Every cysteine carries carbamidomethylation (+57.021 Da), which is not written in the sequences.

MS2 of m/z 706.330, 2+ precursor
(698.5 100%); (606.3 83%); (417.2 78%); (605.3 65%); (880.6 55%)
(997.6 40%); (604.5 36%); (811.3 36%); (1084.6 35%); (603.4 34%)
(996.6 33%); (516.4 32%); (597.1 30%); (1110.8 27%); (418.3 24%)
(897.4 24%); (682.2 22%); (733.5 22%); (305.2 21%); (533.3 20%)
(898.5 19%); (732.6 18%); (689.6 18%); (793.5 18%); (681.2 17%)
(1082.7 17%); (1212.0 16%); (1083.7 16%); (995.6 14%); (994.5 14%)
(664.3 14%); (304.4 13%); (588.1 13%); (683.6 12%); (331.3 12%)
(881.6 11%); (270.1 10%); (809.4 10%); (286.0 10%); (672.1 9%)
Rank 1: AMQSDFESVLER
Est. probability: 99%
Matched intensity: 25%
Bonds covered: 8 of 11
Measured neutral mass: 1410.645 Da
Order taken from the database: A1-M2, F6-E7, E11-R12
Assignments:
(698.5 100%) = ?; (606.3 83%) = ?; (417.2 78%) = y_3; (605.3 65%) = y_10^2+; (880.6 55%) = ?
(997.6 40%) = ?; (604.5 36%) = ?; (811.3 36%) = ?; (1084.6 35%) = ?; (603.4 34%) = y_5
(996.6 33%) = ?; (516.4 32%) = y_4; (597.1 30%) = ?; (1110.8 27%) = ?; (418.3 24%) = ?
(897.4 24%) = ?; (682.2 22%) = ?; (733.5 22%) = ?; (305.2 21%) = ?; (533.3 20%) = b_5
(898.5 19%) = ?; (732.6 18%) = ?; (689.6 18%) = ?; (793.5 18%) = ?; (681.2 17%) = ?
(1082.7 17%) = ?; (1212.0 16%) = ?; (1083.7 16%) = ?; (995.6 14%) = ?; (994.5 14%) = y_8
(664.3 14%) = ?; (304.4 13%) = y_2; (588.1 13%) = ?; (683.6 12%) = ?; (331.3 12%) = b_3
(881.6 11%) = ?; (270.1 10%) = ?; (809.4 10%) = b_7; (286.0 10%) = ?; (672.1 9%) = ?

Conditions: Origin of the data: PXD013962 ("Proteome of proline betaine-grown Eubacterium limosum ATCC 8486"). Sample: Eubacterium limosum. Anaerobic cultures harvested at OD600 0.45; cryogrinding, RIPA and urea/thiourea lysis, TCA precipitation, trypsin digestion; 2D LC (high-pH C18, 8 fractions, then low-pH C18) on Orbitrap Fusion with CID/ETD ion-trap MS2. Sample details: strain: ATCC 8486; material: cells; medium: defined medium with 50 mM proline betaine; treatment: growth substrate proline betaine. enzyme=trypsin. What were the spectra measured on? Orbitrap Fusion. MS2 resolution: low (0.5 m/z tolerance).